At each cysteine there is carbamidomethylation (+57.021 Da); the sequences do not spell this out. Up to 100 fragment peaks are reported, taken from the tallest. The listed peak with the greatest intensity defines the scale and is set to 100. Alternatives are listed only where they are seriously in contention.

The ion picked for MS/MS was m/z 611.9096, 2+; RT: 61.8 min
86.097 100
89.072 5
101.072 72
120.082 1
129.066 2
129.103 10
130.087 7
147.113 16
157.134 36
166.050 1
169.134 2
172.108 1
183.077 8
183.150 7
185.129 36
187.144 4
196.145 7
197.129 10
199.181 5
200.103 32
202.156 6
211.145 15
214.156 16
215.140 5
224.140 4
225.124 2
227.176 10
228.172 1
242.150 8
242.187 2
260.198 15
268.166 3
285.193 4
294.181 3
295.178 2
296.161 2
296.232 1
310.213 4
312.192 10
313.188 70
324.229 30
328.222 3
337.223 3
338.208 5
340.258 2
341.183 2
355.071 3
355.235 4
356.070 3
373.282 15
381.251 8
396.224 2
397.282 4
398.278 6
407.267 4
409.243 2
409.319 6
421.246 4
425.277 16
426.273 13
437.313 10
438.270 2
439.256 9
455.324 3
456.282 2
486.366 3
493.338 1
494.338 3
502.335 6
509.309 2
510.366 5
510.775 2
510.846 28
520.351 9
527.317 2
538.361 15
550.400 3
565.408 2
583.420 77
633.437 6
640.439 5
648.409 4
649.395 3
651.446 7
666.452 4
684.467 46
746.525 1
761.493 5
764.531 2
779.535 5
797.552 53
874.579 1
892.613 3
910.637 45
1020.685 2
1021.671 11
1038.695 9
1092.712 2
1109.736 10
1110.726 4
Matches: {"IAQLLTPLLLK": "99%"}
Modified residues: none
Elemental formula: C59H107N13O14
Intensity explained: 83%
Backbone bonds with an ion: 10 of 10
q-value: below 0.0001
Source protein: NAD(P)-binding domain-containing protein (FUG_LOCUS257620, A0A2H3FI94)
Neutral mass: 1221.805 Da
Residues the ladder does not order: none
Fragment ions:
86.10 → immonium L/I
101.07 → immonium Q
129.10 → y1-H2O
130.09 → y1-NH3
147.11 → y1
157.13 → a2
172.11 → int AQ-CO
183.15 → int PL-CO
185.13 → b2
187.14 → int LT-CO
197.13 → int LT-H2O
199.18 → int LL-CO
200.10 → int AQ
211.15 → int PL
214.16 → int QL-CO
215.14 → int LT
227.18 → int LL
242.15 → int QL
242.19 → y2-H2O
260.20 → y2
285.19 → a3
294.18 → int LTP-H2O
295.18 → b3-H2O
296.16 → b3-NH3
310.21 → int LLT-H2O
312.19 → int LTP
313.19 → b3
324.23 → int PLL
328.22 → int LLT
340.26 → int LLL
355.24 → int QLL
373.28 → y3
398.28 → a4
409.24 → b4-NH3
425.28 → int LLTP
426.27 → b4
437.31 → int PLLL
456.28 → int QLLT
486.37 → y4
510.85 → y9-H2O++
583.42 → y5
666.45 → y6-H2O
684.47 → y6
779.54 → y7-H2O
797.55 → y7
910.64 → y8
1020.69 → y9-H2O
1021.67 → y9-NH3
1038.70 → y9
1092.71 → y10-NH3
1109.74 → y10

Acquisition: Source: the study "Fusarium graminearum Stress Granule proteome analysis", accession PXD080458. In terms of species, the sample is from Fusarium graminearum. Experimental condition: extract: stress granule-enriched fraction. Digestion was done with trypsin. Mass spectrometer: Q Exactive.